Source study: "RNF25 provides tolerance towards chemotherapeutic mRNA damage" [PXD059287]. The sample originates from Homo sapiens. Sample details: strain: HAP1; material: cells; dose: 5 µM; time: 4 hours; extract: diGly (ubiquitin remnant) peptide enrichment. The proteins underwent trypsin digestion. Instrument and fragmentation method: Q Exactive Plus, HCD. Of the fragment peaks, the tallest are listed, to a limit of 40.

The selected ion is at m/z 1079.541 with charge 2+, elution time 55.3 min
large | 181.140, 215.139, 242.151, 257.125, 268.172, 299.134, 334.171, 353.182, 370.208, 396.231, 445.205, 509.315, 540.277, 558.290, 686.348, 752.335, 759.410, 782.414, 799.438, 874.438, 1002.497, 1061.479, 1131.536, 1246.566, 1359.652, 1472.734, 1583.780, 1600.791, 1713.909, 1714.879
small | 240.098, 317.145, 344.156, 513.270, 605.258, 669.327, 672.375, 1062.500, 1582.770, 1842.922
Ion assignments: {"y1": 181.140, "internal-QL": 242.151, "internal-QQ": 257.125, "y2": 268.172, "b3-H2O": 299.134, "b3": 317.145, "internal-SQQ": 344.156, "internal-QQL": 370.208, "y3": 396.231, "b4": 445.205, "y4": 509.315, "b5-H2O": 540.277, "b5": 558.290, "b6-NH3": 669.327, "y5": 672.375, "b6": 686.348, "y6": 759.410, "b7": 799.438, "y7": 874.438, "y8": 1002.497, "y9": 1131.536, "y10": 1246.566, "y11": 1359.652, "y12": 1472.734, "y13-H2O": 1582.770, "y13-NH3": 1583.780, "y13": 1600.791}
Candidate sequences:
#1 TSQQLQLIDEQDSYIQSR[+6.0201] (confidence 0.99)
Modified residues: a heavy SILAC label on R18; Backbone bonds with an ion: 15 of 17; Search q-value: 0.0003; Species: Homo sapiens; Residues whose order the peaks leave open: T1-Q3